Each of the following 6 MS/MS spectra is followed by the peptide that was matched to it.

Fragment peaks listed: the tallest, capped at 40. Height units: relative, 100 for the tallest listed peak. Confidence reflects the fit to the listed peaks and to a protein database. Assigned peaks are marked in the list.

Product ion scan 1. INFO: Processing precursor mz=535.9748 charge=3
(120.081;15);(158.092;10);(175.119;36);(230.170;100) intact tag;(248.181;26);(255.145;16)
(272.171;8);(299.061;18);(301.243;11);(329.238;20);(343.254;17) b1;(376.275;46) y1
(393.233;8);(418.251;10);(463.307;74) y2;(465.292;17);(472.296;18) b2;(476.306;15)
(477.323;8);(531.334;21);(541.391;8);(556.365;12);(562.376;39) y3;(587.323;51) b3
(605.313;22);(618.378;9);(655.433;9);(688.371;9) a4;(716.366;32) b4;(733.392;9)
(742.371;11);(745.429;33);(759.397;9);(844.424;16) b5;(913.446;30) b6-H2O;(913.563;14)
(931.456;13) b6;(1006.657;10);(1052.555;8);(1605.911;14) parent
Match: [+229.1629]-LEDEQSLVSK[+229.1629] (99%)
Precursor mass error: -0.1 ppm

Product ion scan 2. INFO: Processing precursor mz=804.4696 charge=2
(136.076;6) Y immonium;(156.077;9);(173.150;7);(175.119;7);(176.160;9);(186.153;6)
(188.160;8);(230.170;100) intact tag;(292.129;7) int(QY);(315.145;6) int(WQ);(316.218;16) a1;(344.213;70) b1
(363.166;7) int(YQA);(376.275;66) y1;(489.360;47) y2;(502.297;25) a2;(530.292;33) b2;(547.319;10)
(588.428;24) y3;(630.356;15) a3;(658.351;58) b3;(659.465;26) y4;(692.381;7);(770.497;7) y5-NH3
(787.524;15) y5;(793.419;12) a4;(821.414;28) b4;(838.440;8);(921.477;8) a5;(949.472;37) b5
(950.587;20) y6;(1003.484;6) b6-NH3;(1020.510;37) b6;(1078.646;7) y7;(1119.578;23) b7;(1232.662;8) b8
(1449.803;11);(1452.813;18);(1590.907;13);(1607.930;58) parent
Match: [+229.1629]-NWQYQAVIK[+229.1629] (99%)
Precursor mass error: +0.6 ppm

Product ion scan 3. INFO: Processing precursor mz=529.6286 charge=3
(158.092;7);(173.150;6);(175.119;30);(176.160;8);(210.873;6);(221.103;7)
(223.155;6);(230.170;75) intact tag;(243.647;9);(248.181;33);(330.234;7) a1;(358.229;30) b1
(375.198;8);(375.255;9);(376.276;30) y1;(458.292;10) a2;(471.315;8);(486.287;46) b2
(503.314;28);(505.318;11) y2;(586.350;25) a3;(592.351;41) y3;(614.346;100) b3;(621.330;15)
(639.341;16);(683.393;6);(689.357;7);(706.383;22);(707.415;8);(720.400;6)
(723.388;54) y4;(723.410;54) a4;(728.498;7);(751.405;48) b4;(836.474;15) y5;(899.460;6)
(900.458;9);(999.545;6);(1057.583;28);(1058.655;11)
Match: [+229.1629]-QQQHIMSEK[+229.1629] (99%)
Precursor mass error: -0.8 ppm

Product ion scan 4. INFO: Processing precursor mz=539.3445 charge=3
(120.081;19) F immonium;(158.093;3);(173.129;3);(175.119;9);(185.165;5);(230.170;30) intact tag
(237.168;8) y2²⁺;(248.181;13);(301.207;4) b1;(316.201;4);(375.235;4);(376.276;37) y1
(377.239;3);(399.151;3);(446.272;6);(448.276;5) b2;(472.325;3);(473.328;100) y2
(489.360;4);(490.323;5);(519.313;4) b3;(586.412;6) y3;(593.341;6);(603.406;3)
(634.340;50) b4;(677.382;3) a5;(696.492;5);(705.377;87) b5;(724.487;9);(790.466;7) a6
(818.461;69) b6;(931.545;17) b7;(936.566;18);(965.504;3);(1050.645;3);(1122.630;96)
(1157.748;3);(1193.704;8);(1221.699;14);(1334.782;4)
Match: [+229.1629]-AFADALLVIPK[+229.1629] (99%)
Precursor mass error: +0.1 ppm

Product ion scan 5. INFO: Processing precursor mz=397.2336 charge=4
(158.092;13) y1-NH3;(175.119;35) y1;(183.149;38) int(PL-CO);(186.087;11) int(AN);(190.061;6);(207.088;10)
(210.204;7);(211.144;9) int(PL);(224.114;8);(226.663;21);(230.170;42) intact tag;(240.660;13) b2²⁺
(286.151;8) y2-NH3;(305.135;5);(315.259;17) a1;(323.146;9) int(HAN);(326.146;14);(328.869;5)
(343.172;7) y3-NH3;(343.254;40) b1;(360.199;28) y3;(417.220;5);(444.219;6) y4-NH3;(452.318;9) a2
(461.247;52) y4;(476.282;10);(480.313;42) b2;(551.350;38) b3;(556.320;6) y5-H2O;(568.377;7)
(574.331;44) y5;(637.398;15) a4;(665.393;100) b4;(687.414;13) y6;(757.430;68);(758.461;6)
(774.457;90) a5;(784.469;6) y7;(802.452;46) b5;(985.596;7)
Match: [+229.1629]-LHANHPLLTGQR (99%)
Precursor mass error: +0.1 ppm

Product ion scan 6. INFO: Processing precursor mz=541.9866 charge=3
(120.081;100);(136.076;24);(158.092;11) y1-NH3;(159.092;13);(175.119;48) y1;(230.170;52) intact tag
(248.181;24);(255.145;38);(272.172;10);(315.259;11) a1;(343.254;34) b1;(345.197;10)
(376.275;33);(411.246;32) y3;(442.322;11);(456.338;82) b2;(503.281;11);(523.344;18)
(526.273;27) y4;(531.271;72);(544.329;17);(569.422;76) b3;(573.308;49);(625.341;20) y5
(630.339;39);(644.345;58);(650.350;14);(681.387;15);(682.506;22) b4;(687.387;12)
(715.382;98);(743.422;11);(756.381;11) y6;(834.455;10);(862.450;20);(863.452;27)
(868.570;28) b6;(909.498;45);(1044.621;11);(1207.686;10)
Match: [+229.1629]-LLILADMVDVHR (99%)
Precursor mass error: -0.1 ppm

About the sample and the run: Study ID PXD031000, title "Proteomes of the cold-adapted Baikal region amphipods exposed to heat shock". Recorded for this sample: organism: Eulimnogammarus cyaneus; material: whole body; mixed conditions: heat shock (24.6 °C, 24 h), control 6 °C before and after exposition, pooled reference. Peptides were produced with trypsin as the protease. Data acquired on Q Exactive. The peak lists were processed by MaxQuant, which moves fragments of known charge to their 1+ m/z.